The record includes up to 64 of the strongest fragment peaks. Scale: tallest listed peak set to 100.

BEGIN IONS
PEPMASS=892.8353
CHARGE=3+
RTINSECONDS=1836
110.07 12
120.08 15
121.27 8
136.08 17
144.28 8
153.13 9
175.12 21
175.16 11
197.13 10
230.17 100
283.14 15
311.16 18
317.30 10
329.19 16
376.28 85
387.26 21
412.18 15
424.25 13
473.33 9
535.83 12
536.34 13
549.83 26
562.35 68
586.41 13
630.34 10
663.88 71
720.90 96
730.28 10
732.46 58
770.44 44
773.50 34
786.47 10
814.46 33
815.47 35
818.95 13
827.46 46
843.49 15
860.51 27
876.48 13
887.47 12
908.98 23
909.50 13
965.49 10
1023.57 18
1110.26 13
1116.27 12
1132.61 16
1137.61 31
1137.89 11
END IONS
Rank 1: (+229.16)-WK(+229.16)PPMIDNVNYQGIWK(+229.16)
Conf.: very strong
PTMs: a TMT 6/10/11-plex tag on the N-terminus, a TMT 6/10/11-plex tag on K2 and a TMT 6/10/11-plex tag on K16 | Theoretical neutral mass: 2675.4866 Da | Precursor error: -1.0 ppm | Bond coverage: 10 of 15 | Neutral mass: 2675.484 Da
Fragment assignments: immonium Y = 136.08, tag ion = 230.17, y1 = 376.28, b2^2+ = 387.26, b5^2+ = 549.83, y2 = 562.35, b7^2+ = 663.88, b8^2+ = 720.90, y4 = 732.46, b9^2+ = 770.44, b2 = 773.50, b10-17^2+ = 818.95, b10^2+ = 827.46, y5-17 = 843.49, y5 = 860.51, b11^2+ = 908.98, y6 = 1023.57, y7 = 1137.61

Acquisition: This sample is of Gallus gallus origin. Sample conditions: strain: specific-pathogen-free chicken; material: bursa of Fabricius; fraction: 5. Enzymatic digestion was performed using trypsin. The measurements used Q Exactive Plus as the mass spectrometer and HCD for fragmentation.